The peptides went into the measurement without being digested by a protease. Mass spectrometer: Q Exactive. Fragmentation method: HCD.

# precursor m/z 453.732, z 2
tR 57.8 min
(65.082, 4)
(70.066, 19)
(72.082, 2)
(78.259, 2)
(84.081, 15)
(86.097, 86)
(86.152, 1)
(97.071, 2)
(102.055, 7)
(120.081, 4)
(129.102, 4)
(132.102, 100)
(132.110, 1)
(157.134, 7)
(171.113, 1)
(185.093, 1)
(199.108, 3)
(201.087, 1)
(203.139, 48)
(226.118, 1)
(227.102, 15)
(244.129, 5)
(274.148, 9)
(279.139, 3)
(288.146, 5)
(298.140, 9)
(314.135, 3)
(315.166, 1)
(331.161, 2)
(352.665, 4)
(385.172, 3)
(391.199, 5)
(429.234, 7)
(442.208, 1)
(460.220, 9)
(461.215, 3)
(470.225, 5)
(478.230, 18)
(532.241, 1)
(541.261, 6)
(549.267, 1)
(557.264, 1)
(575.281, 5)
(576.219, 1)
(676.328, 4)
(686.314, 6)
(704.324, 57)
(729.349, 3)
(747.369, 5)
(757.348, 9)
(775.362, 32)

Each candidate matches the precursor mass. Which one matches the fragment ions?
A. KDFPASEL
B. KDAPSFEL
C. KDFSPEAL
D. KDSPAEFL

C: KDFSPEAL.

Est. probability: 0.99
Annotation: 132.102: y1, 203.139: y2, 429.234: y4, 244.129: b2, 391.199: b3, 478.230: b4, 575.281: b5, 288.146: b5^2+, 704.324: b6, 352.665: b6^2+, 775.362: b7, 226.118: b2-H2O, 227.102: b2-NH3, 460.220: b4-H2O, 279.139: b5-H2O^2+, 686.314: b6-H2O, 757.348: b7-H2O, 676.328: a6, 747.369: a7, 185.093: internal-SP, 201.087: internal-EA, 298.140: internal-PEA, 314.135: internal-SPE, 385.172: internal-SPEA, 70.066: immonium P, 84.081: immonium K-NH3, 86.097: immonium L/I, 102.055: immonium E, 120.081: immonium F